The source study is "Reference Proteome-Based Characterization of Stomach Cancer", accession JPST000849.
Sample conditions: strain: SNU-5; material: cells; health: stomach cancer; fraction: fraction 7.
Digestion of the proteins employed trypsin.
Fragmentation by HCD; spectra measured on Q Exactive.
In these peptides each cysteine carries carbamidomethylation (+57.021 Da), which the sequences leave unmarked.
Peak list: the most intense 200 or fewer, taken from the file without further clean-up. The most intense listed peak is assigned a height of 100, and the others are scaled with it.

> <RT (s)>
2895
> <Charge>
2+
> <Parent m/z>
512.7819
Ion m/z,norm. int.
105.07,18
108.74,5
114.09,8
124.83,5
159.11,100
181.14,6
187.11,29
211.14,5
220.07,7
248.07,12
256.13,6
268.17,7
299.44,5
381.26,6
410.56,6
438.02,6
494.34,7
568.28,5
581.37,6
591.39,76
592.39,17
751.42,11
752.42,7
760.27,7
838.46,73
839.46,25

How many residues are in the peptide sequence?
Its length is 9 residues.

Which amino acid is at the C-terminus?
That is arginine (R).

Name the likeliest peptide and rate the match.
  SVSCPLLSR(+6.02), 0.99

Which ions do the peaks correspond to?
[(159.11, "a2"), (181.14, "y1"), (187.11, "b2"), (211.14, "internal PL"), (220.07, "internal SC-CO"), (248.07, "internal SC"), (256.13, "b3-H2O"), (268.17, "y2"), (381.26, "y3"), (494.34, "y4"), (591.39, "y5"), (592.39, "y5 M+1"), (751.42, "y6"), (752.42, "y6 M+1"), (838.46, "y7"), (839.46, "y7 M+1")]